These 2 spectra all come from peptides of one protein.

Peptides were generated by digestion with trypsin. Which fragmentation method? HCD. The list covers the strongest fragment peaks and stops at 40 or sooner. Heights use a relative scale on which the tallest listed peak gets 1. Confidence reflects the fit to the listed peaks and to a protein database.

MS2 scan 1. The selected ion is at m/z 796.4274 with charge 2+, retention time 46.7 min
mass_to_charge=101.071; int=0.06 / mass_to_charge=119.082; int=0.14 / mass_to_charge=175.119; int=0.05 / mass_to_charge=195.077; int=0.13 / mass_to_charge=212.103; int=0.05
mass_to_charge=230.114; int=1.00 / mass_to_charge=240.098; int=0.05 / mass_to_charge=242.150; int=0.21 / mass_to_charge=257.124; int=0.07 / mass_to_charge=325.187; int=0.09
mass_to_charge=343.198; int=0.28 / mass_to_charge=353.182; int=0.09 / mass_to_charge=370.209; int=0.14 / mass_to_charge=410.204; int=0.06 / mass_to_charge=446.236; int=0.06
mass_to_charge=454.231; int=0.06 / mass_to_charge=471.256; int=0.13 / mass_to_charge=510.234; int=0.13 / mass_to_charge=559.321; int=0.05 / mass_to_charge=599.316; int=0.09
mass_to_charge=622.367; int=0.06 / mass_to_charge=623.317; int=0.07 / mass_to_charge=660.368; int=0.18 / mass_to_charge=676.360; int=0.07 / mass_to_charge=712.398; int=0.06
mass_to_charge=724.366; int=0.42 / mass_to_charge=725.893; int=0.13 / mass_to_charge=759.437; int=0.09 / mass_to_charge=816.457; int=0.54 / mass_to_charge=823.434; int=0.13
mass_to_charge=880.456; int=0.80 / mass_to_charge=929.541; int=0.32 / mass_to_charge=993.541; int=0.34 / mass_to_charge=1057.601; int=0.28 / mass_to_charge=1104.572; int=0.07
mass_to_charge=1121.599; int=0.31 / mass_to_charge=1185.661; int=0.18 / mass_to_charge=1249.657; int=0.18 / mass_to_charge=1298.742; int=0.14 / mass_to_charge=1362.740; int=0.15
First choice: TQLQQLGVTLSM[+15.9949]TR - confident, 99%
Ions assigned:
- imm Q, 101.071
- y1, 175.119
- b2-H2O, 212.103
- b2, 230.114
- QL internal, 242.150
- QQ internal, 257.124
- b3-H2O, 325.187
- b3, 343.198
- QLQ internal, 370.209
- y4-CH4SO, 446.236
- b4-NH3, 454.231
- b4, 471.256
- y4, 510.234
- y5-CH4SO, 559.321
- b5, 599.316
- y5, 623.317
- y6-CH4SO, 660.368
- b6, 712.398
- y6, 724.366
- y7-CH4SO, 759.437
- y8-CH4SO, 816.457
- y7, 823.434
- y8, 880.456
- y9-CH4SO, 929.541
- y9, 993.541
- y10-CH4SO, 1057.601
- y10-NH3, 1104.572
- y10, 1121.599
- y11-CH4SO, 1185.661
- y11, 1249.657
- y12-CH4SO, 1298.742
- y12, 1362.740

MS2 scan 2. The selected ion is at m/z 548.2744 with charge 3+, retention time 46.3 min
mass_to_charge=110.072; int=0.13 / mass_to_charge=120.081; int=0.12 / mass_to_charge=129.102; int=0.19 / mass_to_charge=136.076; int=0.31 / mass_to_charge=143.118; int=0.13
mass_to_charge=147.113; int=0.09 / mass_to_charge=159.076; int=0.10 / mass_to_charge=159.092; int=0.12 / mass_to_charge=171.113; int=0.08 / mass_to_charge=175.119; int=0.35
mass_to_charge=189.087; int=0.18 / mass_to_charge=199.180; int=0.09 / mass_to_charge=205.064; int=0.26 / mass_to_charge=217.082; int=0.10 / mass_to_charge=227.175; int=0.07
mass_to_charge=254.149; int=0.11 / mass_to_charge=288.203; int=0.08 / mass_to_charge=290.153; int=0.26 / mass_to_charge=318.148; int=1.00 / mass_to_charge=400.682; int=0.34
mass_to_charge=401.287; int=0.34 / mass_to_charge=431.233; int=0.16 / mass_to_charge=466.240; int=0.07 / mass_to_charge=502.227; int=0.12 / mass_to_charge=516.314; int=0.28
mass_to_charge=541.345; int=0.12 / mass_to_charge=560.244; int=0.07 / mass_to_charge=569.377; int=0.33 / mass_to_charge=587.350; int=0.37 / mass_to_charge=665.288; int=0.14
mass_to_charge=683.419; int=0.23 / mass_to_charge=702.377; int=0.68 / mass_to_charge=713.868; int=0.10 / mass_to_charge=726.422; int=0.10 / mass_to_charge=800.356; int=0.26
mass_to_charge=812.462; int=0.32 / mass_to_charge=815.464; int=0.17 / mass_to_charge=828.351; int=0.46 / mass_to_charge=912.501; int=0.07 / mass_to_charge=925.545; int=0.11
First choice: SEERYYIDADLLR - confident, 99%
Ions assigned:
- imm Y, 136.076
- y1, 175.119
- a2, 189.087
- LL-CO internal, 199.180
- b2, 217.082
- LL internal, 227.175
- y2, 288.203
- y3, 401.287
- b4, 502.227
- y4, 516.314
- y5, 587.350
- b5, 665.288
- y6, 702.377
- y11++, 713.868
- a6, 800.356
- y7, 815.464
- b6, 828.351

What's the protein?
Nucleoporin p54 (NUP54, Q7Z3B4, Homo sapiens).

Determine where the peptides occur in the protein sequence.
TQLQQLGVTLSMTR (272-285), SEERYYIDADLLR (449-461).

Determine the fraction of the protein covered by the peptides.
The protein has 507 residues and they cover 27 of them (5%).